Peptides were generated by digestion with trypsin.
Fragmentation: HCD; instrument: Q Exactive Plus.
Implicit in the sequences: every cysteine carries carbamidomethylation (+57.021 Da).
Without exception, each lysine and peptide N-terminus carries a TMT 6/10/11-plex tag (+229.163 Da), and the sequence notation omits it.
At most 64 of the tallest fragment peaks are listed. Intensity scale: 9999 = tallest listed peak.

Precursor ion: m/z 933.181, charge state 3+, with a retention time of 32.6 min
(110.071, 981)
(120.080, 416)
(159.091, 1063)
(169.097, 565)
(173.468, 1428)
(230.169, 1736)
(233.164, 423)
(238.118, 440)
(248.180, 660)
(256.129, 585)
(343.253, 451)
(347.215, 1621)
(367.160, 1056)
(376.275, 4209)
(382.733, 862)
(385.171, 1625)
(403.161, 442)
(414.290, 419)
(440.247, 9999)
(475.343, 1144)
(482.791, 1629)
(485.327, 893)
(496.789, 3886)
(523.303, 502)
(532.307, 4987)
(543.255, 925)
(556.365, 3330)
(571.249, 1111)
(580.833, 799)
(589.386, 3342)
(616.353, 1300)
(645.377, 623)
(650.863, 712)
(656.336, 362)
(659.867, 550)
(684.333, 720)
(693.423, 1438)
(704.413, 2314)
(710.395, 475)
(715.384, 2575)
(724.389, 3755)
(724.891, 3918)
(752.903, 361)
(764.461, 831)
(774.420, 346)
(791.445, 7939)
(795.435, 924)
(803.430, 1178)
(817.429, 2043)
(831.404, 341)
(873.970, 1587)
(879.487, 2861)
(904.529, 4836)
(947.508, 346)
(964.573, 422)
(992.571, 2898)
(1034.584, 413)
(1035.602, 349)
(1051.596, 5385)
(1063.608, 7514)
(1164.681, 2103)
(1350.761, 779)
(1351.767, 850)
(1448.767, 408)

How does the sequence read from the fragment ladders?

The precursor m/z of 933.181 at charge 3+ translates to a neutral mass of 2796.521 Da.

y series, C-terminal end first, starting from the mass of water plus a proton (19.018):
y1 376.275: +357.257 = K(+229.16)
y2 475.343: +99.068 = V
y3 589.386: +114.043 = N
y4 704.413: +115.027 = D
y5 791.445: +87.032 = S
y6 904.529: +113.084 = L/I
y7 1051.596: +147.067 = F
y8 1164.681: +113.085 = L/I
y9 1350.761: +186.080 = W
Remainder from the last y ion to MH+: 1446.77 = a stretch that the mass alone does not identify

Start at 1.007 (a proton) and follow the b series from the N-terminus:
b1 343.253: +342.246 = L/I with the terminal +229.16
b2 414.290: +71.037 = A
b3 485.327: +71.037 = A
b4 556.365: +71.038 = A
b5 693.423: +137.058 = H
b6 764.461: +71.038 = A
b7 879.487: +115.026 = D
b8 992.571: +113.084 = L/I
b9 1063.608: +71.037 = A

Across the two ladders, b 1063.608 to the complement of y 1350.761: 384.17 = a stretch that the mass alone does not identify

Partial sequence: LAAAHADLA{384.17}WLFLSDNVK. Mass does not tell L from I, so L stands for either.

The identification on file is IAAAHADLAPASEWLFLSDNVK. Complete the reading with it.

PASE accounts for the 384.17 gap (calc. 384.164).
Peptide mass: 2796.522 Da (calculated).

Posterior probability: 0.99
Annotated peaks: 110.071: Imm-H, 120.080: Imm-F, 159.091: Imm-W, 169.097: int. AP, 230.169: cleaved tag, 238.118: int. PAS-H2O, 256.129: int. PAS, 343.253: b(1), 347.215: b(5)^2+, 376.275: y(1), 382.733: b(6)^2+, 385.171: int. PASE, 403.161: int. SEW, 414.290: b(2), 440.247: b(7)^2+, 475.343: y(2), 485.327: b(3), 496.789: b(8)^2+, 523.303: b(9)-H2O^2+, 532.307: b(9)^2+, 556.365: b(4), 571.249: int. PASEW, 580.833: b(10)^2+, 589.386: y(3), 616.353: b(11)^2+, 650.863: b(12)-H2O^2+, 659.867: b(12)^2+, 684.333: int. PASEWL, 693.423: b(5), 704.413: y(4), 715.384: b(13)-H2O^2+, 724.389: b(13)^2+, 724.891: b(13)^2+ isotope, 764.461: b(6), 774.420: y(5)-NH3, 791.445: y(5), 817.429: b(14)^2+, 873.970: b(15)^2+, 879.487: b(7), 904.529: y(6), 947.508: b(16)^2+, 964.573: a(8), 992.571: b(8), 1051.596: y(7), 1063.608: b(9), 1164.681: y(8), 1350.761: y(9), 1351.767: y(9) isotope